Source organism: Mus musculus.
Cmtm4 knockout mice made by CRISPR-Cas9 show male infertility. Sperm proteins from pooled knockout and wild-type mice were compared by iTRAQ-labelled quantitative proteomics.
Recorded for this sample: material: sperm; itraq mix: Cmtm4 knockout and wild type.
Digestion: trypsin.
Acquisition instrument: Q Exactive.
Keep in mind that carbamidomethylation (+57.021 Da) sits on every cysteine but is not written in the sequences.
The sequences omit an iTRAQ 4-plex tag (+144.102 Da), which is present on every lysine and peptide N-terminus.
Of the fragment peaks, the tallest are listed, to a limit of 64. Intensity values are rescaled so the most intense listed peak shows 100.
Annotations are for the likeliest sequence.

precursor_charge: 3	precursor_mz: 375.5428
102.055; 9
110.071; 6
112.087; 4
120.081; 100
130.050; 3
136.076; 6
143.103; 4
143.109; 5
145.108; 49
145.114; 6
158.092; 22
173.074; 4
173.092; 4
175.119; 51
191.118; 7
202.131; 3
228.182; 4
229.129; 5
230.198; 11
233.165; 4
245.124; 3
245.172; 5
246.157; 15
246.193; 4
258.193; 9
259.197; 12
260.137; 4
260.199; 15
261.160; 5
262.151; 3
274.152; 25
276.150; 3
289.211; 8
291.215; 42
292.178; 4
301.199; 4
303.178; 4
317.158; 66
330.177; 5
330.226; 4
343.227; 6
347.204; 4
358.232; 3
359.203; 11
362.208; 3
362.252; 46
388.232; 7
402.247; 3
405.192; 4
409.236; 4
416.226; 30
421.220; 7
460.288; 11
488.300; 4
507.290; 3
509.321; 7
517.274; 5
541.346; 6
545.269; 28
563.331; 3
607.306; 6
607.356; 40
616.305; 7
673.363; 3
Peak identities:
ion	m/z
y(1)+ +K	291.215
y(2)+ +A	362.252
y(3)+ +F	509.321
b(1)+ +G	202.131
b(2)+ +D	317.158
b(3)+ +V	416.226
b(4)+ +E	545.269
b(5)+ +A	616.305
y(4)-NH3+	563.331
a(3)+	388.232
a(4)+	517.274
imm E	102.055
imm F	120.081
whole tag	145.108
Ranking:
- GDVEAFAK [0.99]
Mass error: -4.6 ppm; Matched intensity: 50%; Residues the ladder does not order: none